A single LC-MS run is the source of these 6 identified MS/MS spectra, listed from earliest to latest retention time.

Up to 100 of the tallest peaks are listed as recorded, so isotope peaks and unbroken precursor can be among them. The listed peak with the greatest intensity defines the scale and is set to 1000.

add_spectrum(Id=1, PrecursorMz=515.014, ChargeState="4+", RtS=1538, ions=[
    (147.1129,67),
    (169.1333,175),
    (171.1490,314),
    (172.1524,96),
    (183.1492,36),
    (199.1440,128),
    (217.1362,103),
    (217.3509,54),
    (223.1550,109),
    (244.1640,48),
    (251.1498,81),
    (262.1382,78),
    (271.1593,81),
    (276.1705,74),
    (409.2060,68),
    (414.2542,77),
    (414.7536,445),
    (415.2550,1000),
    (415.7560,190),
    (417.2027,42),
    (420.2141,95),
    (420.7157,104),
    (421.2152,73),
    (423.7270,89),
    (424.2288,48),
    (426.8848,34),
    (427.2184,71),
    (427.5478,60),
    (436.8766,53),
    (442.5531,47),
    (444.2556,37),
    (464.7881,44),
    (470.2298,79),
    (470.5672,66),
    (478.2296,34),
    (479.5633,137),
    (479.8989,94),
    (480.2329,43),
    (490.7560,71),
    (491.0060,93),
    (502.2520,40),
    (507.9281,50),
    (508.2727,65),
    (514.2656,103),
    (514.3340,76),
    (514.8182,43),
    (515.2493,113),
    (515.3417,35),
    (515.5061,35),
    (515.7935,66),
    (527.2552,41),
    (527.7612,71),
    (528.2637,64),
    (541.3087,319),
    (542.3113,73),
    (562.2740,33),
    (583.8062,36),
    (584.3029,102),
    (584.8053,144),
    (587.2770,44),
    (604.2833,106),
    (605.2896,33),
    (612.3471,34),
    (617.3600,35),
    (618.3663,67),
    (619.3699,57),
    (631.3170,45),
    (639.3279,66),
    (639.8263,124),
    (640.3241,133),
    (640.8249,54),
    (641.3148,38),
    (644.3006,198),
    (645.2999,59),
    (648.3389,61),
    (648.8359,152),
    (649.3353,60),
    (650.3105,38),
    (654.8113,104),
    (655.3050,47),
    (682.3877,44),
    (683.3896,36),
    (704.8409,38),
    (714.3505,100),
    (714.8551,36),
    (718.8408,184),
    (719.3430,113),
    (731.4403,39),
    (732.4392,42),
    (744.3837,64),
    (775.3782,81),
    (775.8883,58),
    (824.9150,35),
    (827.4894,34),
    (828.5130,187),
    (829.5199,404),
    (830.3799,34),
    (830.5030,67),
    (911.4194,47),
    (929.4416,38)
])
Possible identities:
  HITHDERPHGQQIVFKD [0.99]
Chemical formula: C90H137N29O27; Calculated mass: 2056.0239 Da; Bonds covered: 9 of 16
Identified fragments:
m/z 223.1550: a2
m/z 251.1498: b2
m/z 262.1382: y2
m/z 409.2060: y3
m/z 436.8766: b11+++
m/z 479.5633: b12+++
m/z 479.8989: b12+++ isotope
m/z 480.2329: b12+++ 2nd isotope
m/z 508.2727: y4
m/z 527.7612: y9-NH3++
m/z 528.2637: y9-NH3++ isotope
m/z 562.2740: b9++
m/z 584.8053: y10++
m/z 604.2833: b5
m/z 605.2896: b5 isotope
m/z 654.8113: b11++
m/z 718.8408: b12++
m/z 719.3430: b12++ isotope
m/z 775.3782: b13++
m/z 824.9150: b14++

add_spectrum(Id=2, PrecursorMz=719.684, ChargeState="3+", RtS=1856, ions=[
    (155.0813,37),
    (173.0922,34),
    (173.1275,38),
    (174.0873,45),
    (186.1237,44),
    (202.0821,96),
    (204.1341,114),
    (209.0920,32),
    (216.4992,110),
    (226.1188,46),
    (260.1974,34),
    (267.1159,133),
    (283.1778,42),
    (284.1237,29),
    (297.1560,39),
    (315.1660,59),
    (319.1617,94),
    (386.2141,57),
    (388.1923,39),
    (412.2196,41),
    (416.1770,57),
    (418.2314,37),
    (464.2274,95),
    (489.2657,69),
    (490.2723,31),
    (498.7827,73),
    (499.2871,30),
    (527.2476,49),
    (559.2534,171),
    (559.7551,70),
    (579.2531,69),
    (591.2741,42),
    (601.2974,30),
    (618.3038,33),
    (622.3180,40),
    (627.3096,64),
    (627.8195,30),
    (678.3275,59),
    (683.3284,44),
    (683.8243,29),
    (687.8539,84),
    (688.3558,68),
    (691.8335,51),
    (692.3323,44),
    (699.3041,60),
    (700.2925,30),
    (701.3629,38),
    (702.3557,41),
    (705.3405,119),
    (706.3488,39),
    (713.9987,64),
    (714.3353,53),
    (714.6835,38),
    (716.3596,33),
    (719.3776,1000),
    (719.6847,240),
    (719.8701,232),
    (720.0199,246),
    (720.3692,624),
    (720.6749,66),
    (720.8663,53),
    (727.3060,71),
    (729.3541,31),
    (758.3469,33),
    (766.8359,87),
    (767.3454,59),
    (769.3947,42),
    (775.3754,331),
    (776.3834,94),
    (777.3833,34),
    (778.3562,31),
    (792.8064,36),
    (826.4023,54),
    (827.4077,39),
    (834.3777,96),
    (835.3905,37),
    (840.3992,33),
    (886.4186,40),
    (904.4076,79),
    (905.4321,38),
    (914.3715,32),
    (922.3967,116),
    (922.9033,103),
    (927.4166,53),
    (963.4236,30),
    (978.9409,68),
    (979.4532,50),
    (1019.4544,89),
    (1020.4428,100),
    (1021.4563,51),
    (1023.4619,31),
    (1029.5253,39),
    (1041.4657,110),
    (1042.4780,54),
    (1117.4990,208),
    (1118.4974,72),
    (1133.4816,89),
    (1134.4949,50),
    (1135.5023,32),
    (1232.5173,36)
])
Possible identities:
  TAGRPGKENINDEPVDMSAR [0.99]
Chemical formula: C87H145N29O33S; Calculated mass: 2156.0280 Da; Bonds covered: 9 of 19
Identified fragments:
m/z 155.0813: b2-H2O
m/z 173.0922: b2
m/z 283.1778: internal PGK
m/z 297.1560: internal GKE-H2O
m/z 315.1660: internal GKE
m/z 386.2141: b4
m/z 388.1923: y7++
m/z 412.2196: internal PGKE
m/z 464.2274: y4
m/z 579.2531: y5
m/z 618.3038: b12-H2O++
m/z 627.3096: b12++
m/z 678.3275: y6
m/z 683.3284: b13-NH3++
m/z 683.8243: b13-NH3++ isotope
m/z 691.8335: b13++
m/z 692.3323: b13++ isotope
m/z 713.9987: p-NH3+++
m/z 714.3353: p-NH3+++ isotope
m/z 719.6847: p+++
m/z 720.0199: p+++ isotope
m/z 758.3469: y7-NH3
m/z 775.3754: y7
m/z 776.3834: y7 isotope
m/z 777.3833: y7 2nd isotope
m/z 886.4186: y16++
m/z 904.4076: y8
m/z 1019.4544: y9
m/z 1133.4816: y10
m/z 1134.4949: y10 isotope
m/z 1135.5023: y10 2nd isotope

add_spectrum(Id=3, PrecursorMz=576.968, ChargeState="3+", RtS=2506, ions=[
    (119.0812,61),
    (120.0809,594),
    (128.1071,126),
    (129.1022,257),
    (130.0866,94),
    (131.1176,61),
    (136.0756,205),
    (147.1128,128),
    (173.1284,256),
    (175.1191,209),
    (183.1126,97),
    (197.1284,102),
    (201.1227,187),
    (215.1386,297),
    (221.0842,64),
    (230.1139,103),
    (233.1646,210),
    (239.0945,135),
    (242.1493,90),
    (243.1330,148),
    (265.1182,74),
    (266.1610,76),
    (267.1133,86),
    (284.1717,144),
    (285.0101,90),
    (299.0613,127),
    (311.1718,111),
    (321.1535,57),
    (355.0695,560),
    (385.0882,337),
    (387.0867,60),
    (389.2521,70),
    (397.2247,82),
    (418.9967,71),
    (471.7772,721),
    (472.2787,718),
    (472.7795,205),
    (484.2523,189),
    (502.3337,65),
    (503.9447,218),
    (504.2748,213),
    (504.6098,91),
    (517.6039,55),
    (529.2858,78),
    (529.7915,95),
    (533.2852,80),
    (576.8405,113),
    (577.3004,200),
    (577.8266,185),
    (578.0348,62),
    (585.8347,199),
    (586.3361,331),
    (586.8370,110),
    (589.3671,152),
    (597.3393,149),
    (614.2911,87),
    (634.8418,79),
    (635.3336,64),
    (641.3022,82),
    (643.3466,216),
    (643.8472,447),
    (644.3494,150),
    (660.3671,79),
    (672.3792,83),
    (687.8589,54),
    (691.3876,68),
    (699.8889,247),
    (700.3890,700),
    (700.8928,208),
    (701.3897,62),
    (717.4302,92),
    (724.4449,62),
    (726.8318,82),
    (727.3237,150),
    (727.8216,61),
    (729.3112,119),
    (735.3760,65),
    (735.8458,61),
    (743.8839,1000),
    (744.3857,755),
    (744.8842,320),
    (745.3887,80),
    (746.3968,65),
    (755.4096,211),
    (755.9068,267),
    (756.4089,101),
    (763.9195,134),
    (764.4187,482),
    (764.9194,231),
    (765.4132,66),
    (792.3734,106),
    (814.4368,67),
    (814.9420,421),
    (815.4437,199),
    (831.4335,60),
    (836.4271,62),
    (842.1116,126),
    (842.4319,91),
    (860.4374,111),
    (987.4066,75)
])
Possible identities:
  LEPGRGASDEGASLTLR [0.99]
Chemical formula: C71H121N23O27; Calculated mass: 1727.8802 Da; Bonds covered: 6 of 16
Identified fragments:
m/z 175.1191: y1
m/z 215.1386: a2
m/z 243.1330: b2
m/z 389.2521: y3
m/z 502.3337: y4
m/z 589.3671: y5
m/z 614.2911: b13++
m/z 700.3890: y7-NH3
m/z 701.3897: y7-NH3 isotope
m/z 717.4302: y7
m/z 735.3760: y15-NH3++
m/z 743.8839: y15++
m/z 744.3857: y15++ isotope
m/z 744.8842: y15++ 2nd isotope
m/z 745.3887: y15++ 3rd isotope
Looks chimeric with: FLQDHGSDSFLAEHK (3+, m/z 577.61): y1 147.1128, y2 284.1717, y4 484.2523, y5 597.3393, b5 641.3022, y7 831.4335

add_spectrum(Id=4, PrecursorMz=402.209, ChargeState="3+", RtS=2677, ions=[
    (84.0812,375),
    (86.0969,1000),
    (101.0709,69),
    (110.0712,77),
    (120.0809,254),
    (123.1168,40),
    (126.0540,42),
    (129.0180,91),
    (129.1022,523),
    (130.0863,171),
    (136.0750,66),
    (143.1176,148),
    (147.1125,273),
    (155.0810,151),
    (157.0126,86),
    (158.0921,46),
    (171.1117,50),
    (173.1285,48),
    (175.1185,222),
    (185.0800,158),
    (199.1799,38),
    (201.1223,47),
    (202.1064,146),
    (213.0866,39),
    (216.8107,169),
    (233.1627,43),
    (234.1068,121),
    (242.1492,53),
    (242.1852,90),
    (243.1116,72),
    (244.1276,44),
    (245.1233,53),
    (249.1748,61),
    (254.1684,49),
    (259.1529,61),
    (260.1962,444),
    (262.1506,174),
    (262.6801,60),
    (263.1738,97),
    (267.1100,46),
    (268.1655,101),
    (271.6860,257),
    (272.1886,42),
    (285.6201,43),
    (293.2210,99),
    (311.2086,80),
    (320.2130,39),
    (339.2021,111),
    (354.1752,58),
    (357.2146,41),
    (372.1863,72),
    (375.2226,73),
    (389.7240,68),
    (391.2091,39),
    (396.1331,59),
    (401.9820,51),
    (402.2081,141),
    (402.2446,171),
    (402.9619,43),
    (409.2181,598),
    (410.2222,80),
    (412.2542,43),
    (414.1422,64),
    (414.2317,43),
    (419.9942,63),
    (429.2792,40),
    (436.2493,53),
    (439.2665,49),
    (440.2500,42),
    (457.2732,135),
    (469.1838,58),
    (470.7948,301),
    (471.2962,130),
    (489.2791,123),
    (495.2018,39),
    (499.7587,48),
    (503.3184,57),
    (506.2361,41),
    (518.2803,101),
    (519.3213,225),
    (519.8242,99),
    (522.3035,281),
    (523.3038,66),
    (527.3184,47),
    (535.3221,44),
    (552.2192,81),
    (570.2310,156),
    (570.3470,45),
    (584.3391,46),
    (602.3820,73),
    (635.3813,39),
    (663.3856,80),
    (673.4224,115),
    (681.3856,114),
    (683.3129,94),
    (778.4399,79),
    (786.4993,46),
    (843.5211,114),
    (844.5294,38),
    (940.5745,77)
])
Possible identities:
  EHM[+15.9949]VGIIFSR [0.99]
Chemical formula: C53H85N15O15S; Calculated mass: 1203.6070 Da; Bonds covered: 7 of 9
Identified fragments:
m/z 86.0969: L/I immonium
m/z 110.0712: H immonium
m/z 120.0809: F immonium
m/z 158.0921: y1-NH3
m/z 175.1185: y1
m/z 245.1233: y2-NH3
m/z 262.1506: y2
m/z 267.1100: b2
m/z 285.6201: b5++
m/z 391.2091: y3-H2O
m/z 396.1331: b3-H2O
m/z 402.2081: p+++
m/z 409.2181: y3
m/z 410.2222: y3 isotope
m/z 414.1422: b3
m/z 495.2018: b4-H2O
m/z 506.2361: b5-CH4SO
m/z 522.3035: y4
m/z 523.3038: y4 isotope
m/z 552.2192: b5-H2O
m/z 570.2310: b5
m/z 635.3813: y5
m/z 683.3129: b6
Looks chimeric with: LKQSLPPGLAVKDLK (4+, m/z 402.50): y1 147.1125, b2 242.1852, y2 260.1962, y3 375.2226, b4 457.2732, y4 503.3184, y5 602.3820, y6 673.4224, y9 940.5745

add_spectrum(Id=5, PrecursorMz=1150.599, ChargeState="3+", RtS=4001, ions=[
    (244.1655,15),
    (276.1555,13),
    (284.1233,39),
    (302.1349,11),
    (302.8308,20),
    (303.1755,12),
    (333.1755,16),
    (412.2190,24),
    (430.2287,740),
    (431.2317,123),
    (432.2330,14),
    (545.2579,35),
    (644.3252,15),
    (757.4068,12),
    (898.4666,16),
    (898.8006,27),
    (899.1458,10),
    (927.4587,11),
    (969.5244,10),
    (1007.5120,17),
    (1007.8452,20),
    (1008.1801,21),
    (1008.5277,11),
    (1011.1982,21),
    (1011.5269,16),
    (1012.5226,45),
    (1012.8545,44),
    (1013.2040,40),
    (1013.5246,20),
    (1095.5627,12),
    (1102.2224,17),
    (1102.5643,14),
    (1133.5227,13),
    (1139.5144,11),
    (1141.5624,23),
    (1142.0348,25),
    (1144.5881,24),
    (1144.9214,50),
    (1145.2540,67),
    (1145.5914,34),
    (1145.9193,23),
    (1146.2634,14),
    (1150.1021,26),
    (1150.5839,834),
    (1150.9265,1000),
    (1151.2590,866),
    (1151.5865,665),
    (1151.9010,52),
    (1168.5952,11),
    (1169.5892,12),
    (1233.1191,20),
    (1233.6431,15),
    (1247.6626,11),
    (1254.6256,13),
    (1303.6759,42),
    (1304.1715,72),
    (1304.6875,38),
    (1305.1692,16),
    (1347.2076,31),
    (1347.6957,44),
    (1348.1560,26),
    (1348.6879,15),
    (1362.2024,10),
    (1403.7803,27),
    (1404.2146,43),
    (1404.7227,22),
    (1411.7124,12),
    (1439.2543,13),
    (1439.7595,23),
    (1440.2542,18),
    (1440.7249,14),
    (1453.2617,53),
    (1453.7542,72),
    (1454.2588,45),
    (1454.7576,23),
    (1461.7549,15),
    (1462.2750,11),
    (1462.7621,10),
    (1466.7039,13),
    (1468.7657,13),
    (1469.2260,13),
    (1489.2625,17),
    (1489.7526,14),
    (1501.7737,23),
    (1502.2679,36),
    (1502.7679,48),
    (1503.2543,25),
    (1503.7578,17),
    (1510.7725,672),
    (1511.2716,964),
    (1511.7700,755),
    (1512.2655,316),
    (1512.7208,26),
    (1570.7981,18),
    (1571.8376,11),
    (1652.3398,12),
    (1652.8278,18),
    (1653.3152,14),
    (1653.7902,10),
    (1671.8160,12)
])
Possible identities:
  SIVDVGLAQARHPLSTRSHYFEVEIVDPGEK [0.90]
Chemical formula: C153H241N43O48; Calculated mass: 3448.7739 Da; Bonds covered: 12 of 30
Identified fragments:
m/z 276.1555: y2
m/z 284.1233: internal PGE
m/z 333.1755: y3
m/z 412.2190: y4-H2O
m/z 430.2287: y4
m/z 431.2317: y4 isotope
m/z 432.2330: y4 2nd isotope
m/z 545.2579: y5
m/z 644.3252: y6
m/z 757.4068: y7
m/z 1144.5881: p-H2O+++
m/z 1144.9214: p-H2O+++ isotope
m/z 1145.2540: p-H2O+++ 2nd isotope
m/z 1145.5914: p-H2O+++ 3rd isotope
m/z 1168.5952: b21++
m/z 1233.1191: b22++
m/z 1247.6626: b12
m/z 1347.2076: b24++
m/z 1348.1560: y23++
m/z 1453.2617: b26++
m/z 1453.7542: b26++ isotope
m/z 1454.2588: b26++ 2nd isotope
m/z 1454.7576: b26++ 3rd isotope
m/z 1468.7657: y26++
m/z 1501.7737: b27-H2O++
m/z 1502.2679: b27-H2O++ isotope
m/z 1502.7679: b27-H2O++ 2nd isotope
m/z 1510.7725: b27++
m/z 1511.2716: b27++ isotope
m/z 1511.7700: b27++ 2nd isotope
m/z 1512.2655: b27++ 3rd isotope
m/z 1652.3398: b30++
m/z 1652.8278: b30++ isotope

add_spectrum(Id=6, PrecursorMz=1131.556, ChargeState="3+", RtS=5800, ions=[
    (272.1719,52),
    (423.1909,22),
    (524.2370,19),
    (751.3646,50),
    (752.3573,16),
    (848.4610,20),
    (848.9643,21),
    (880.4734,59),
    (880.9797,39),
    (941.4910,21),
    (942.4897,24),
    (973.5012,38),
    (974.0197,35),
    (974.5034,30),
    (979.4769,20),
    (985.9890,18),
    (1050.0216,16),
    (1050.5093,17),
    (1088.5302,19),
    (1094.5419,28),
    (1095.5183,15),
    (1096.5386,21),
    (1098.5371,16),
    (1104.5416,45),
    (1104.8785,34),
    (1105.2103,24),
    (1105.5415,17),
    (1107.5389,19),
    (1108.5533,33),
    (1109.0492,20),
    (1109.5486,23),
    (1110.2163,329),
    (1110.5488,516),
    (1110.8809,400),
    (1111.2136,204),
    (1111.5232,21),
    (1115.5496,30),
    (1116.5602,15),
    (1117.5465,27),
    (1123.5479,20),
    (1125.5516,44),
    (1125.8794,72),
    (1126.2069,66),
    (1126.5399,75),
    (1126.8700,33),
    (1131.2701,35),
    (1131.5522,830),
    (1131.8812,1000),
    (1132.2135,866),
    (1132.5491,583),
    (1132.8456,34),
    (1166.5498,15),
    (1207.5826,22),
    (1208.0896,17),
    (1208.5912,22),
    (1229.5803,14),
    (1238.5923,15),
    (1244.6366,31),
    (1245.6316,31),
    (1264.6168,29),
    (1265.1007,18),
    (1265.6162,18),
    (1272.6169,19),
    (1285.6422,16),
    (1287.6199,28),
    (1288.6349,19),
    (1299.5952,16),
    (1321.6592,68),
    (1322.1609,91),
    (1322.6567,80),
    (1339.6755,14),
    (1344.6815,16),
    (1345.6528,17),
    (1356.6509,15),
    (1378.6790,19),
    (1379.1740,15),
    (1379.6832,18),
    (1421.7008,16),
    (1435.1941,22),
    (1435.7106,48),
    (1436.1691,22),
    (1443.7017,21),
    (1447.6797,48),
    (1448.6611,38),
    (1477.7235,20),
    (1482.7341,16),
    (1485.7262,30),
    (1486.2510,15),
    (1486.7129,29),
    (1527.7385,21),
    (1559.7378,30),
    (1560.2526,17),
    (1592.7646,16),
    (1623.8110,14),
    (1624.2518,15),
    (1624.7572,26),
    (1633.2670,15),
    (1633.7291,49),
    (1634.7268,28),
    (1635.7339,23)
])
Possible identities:
  FEMEQNLRQGVDADINGLRQVLDNLTM[+15.9949]EK [0.90]
Chemical formula: C142H234N42O50S2; Calculated mass: 3391.6500 Da; Bonds covered: 8 of 28
Identified fragments:
m/z 423.1909: y3
m/z 524.2370: y4
m/z 751.3646: y6
m/z 880.4734: y15++
m/z 880.9797: y15++ isotope
m/z 973.5012: y17++
m/z 979.4769: y8
m/z 1125.5516: p-H2O+++
m/z 1125.8794: p-H2O+++ isotope
m/z 1126.2069: p-H2O+++ 2nd isotope
m/z 1126.5399: p-H2O+++ 3rd isotope
m/z 1131.5522: p+++
m/z 1131.8812: p+++ isotope
m/z 1132.2135: p+++ 2nd isotope
m/z 1132.5491: p+++ 3rd isotope
m/z 1207.5826: b21++
m/z 1208.0896: b21++ isotope
m/z 1208.5912: b21++ 2nd isotope
m/z 1321.6592: b23++
m/z 1322.1609: b23++ isotope
m/z 1322.6567: b23++ 2nd isotope
m/z 1344.6815: y11-H2O
m/z 1345.6528: y11-NH3
m/z 1378.6790: b24++
m/z 1379.1740: b24++ isotope
m/z 1379.6832: b24++ 2nd isotope
m/z 1435.1941: b25++
m/z 1447.6797: b12
m/z 1485.7262: b26++
m/z 1623.8110: b28++
m/z 1633.7291: b14
m/z 1634.7268: b14 isotope
m/z 1635.7339: b14 2nd isotope

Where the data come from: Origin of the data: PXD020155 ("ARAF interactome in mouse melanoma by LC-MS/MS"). The sample is from Mus musculus. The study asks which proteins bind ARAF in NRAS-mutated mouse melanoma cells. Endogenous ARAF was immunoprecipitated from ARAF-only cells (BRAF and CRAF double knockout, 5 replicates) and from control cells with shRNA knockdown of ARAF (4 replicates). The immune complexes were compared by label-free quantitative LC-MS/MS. Recorded for this sample: strain: NRAS-mutated mouse melanoma cells; material: cultured melanoma cells; medium: HAM F-12 with 10% fetal bovine serum; extract: anti-ARAF immunoprecipitation, on-bead tryptic digest. The sample was digested using trypsin. Spectra were recorded on Q Exactive HF-X using HCD fragmentation.